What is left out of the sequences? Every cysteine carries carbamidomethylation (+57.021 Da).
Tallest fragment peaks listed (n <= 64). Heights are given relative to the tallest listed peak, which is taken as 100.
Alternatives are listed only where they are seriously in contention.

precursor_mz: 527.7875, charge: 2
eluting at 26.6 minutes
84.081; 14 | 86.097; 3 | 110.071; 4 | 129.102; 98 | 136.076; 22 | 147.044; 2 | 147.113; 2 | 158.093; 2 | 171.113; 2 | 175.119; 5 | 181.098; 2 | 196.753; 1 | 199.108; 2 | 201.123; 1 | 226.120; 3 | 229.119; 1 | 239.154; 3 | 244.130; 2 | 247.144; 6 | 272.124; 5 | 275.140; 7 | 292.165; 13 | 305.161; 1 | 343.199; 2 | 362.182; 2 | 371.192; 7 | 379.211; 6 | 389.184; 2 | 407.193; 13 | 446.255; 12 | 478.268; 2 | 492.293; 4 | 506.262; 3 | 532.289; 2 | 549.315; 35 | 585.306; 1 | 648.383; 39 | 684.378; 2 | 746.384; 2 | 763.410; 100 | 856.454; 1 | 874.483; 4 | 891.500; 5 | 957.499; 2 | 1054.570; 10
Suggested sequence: YKDVGLGFR (confidence 99%)
Monoisotopic mass: 1053.5607 Da
Matched intensity: 70%
Cleavages seen: 7 of 8
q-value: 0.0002
Protein: Small ribosomal subunit protein uS17 N-terminal domain-containing protein (SMACR_02834, A0A8S8ZVD6)
Protein positions: 40-48
Species: Sordaria macrospora
Peptide ends: one end was not made by the enzyme
Matched peaks: 763.410 y7, 648.383 y6, 549.315 y5, 136.076 Y immonium, 84.081 K-NH3 immonium, 292.165 b2, 407.193 b3, 446.255 y8(2+), 1054.570 precursor, 275.140 b2-NH3, 379.211 y3, 175.119 y1, 272.124 int. DVG, 891.500 y8, 874.483 y8-NH3, 492.293 y4, 86.097 L/I immonium, 506.262 b4, 532.289 y5-NH3, 158.093 y1-NH3, 746.384 y7-NH3, 362.182 y3-NH3, 171.113 int. GL, 244.130 int. KD, 343.199 int. KDV, 389.184 b3-H2O, 478.268 a4, 305.161 y2-NH3

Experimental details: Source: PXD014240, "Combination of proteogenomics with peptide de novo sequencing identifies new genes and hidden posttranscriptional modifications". Organism: Sordaria macrospora. Experimental condition: strain: R19027 (wild type); genotype: wild type; genome: PRJNA391581; material: mycelium; time: 7 days; medium: BMM liquid medium; method: trypsin digestion, pH 8. The protein sample was treated with trypsin for digestion.